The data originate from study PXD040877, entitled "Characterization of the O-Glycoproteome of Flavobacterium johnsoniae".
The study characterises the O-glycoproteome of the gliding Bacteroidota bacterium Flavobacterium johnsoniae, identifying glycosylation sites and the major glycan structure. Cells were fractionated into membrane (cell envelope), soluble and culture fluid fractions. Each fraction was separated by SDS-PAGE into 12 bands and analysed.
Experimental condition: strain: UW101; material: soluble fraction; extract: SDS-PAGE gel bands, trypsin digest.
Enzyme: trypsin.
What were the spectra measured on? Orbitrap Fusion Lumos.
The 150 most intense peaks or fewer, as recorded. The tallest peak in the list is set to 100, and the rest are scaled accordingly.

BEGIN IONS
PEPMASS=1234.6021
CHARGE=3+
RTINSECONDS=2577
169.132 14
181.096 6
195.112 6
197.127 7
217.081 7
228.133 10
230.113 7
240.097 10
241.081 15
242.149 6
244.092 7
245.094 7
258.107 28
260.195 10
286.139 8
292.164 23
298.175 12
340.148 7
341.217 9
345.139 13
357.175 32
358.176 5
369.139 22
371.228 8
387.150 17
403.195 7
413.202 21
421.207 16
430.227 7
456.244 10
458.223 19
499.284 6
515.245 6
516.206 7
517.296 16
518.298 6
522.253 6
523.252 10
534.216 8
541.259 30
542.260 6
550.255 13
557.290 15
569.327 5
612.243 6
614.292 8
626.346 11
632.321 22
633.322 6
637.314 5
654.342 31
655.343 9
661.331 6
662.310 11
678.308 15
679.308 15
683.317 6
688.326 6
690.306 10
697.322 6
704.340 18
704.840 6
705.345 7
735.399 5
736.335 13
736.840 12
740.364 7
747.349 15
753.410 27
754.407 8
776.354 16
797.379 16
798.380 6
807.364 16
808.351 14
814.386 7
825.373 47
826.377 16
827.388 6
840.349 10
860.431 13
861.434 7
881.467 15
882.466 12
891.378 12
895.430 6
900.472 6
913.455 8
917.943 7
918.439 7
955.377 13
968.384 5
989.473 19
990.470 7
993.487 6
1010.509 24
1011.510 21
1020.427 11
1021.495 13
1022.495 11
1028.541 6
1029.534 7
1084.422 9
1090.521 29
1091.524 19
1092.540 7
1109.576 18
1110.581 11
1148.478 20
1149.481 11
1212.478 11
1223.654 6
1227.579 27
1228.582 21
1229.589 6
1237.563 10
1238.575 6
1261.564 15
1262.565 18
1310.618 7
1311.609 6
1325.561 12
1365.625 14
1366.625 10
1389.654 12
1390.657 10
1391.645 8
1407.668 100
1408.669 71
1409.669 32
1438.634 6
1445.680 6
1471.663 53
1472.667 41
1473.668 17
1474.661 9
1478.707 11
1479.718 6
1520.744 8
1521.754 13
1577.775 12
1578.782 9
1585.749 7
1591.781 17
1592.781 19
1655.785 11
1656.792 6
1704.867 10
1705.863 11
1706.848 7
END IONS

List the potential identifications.
YKEEQFPVTDQLVQEVIALPM(+15.99)HTELDDEQIK, high, 99%

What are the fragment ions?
{"1407.668": "y12-CH4SO", "1408.669": "y12-CH4SO M+1", "1471.663": "y12", "825.373": "b6", "1472.667": "y12 M+1", "1409.669": "y12-CH4SO M+2", "357.175": "int. DQL", "654.342": "int. PVTDQL", "541.259": "int. PVTDQ", "1090.521": "y9", "1227.579": "y10", "292.164": "b2", "632.321": "y5", "369.139": "int. EEQ-H2O", "1228.582": "y10 M+1", "413.202": "int. PVTD", "989.473": "y8", "1592.781": "y14-CH4SO M+1", "1091.524": "y9 M+1", "458.223": "int. TDQL", "704.340": "y12-CH4SO²⁺", "1591.781": "y14-CH4SO", "387.150": "int. EEQ", "1473.668": "y12 M+2", "421.207": "b3", "517.296": "y4", "797.379": "a6", "826.377": "b6 M+1", "807.364": "b6-H2O", "678.308": "b5", "747.349": "y6", "808.351": "b6-NH3", "1365.625": "b11", "860.431": "y7", "1521.754": "y13-CH4SO M+1", "736.335": "y12²⁺", "345.139": "int. TDQ", "1021.495": "b8", "736.840": "y12²⁺ M+1", "298.175": "int. PVT", "1577.775": "b13", "1478.707": "b12", "1022.495": "b8 M+1", "1705.863": "y15-CH4SO M+1", "1655.785": "y14", "1237.563": "b10", "456.244": "int. DQLV", "1366.625": "b11 M+1", "260.195": "y2", "1704.867": "y15-CH4SO", "1578.782": "b13 M+1", "341.217": "int. QLV", "1474.661": "y12 M+3", "655.343": "int. PVTDQL M+1", "614.292": "y10²⁺", "371.228": "y3-NH3", "534.216": "int. EEQF", "1520.744": "y13-CH4SO", "990.470": "y8 M+1", "917.943": "b15²⁺", "1310.618": "y11-CH4SO", "403.195": "b3-H2O", "918.439": "b15²⁺ M+1", "861.434": "y7 M+1", "705.345": "y12-CH4SO²⁺ M+2", "1656.792": "y14 M+1", "704.840": "y12-CH4SO²⁺ M+1", "518.298": "y4 M+1", "633.322": "y5 M+1", "612.243": "int. PM(+15.99)HTE", "683.317": "b11²⁺", "542.260": "int. PVTDQ M+1", "1229.589": "y10 M+2", "499.284": "y4-H2O", "1479.718": "b12 M+1", "1238.575": "b10 M+1", "798.380": "a6 M+1", "515.245": "int. KEEQ", "358.176": "int. LPM(+15.99)"}